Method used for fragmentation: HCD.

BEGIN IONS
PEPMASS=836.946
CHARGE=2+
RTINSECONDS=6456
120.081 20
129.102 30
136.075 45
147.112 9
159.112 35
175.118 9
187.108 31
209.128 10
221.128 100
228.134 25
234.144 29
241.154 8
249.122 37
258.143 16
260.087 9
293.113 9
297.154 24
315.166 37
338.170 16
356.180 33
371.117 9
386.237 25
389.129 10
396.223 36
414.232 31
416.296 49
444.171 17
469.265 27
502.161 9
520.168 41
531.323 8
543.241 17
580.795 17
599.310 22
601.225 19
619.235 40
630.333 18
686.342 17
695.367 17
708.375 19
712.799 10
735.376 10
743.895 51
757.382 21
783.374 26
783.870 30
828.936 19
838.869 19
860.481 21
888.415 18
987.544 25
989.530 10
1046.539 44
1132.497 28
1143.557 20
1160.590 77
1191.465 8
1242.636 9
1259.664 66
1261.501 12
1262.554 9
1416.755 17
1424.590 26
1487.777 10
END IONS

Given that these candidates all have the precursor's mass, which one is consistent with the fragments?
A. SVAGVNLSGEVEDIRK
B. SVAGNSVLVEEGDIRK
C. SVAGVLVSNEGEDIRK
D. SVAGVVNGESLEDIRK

D - SVAGVVNGESLEDIRK. b and y ions with a match: 11 for A, 8 for B, 11 for C and 16 for D.

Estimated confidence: high
Assignments:
1160.590: y10
1259.664: y11
743.895: y14++
416.296: y3
1046.539: y9
315.166: b4
396.223: b5-H2O
159.112: a2
414.232: b5
187.108: b2
129.102: y1-H2O
228.134: VAG internal
386.237: a5
297.154: b4-H2O
860.481: y7
1143.557: y10-NH3
708.375: y13++
630.333: y11++
580.795: y10++
258.143: b3
989.530: y8
735.376: y14-NH3++
1242.636: y11-NH3
147.112: y1
531.323: y4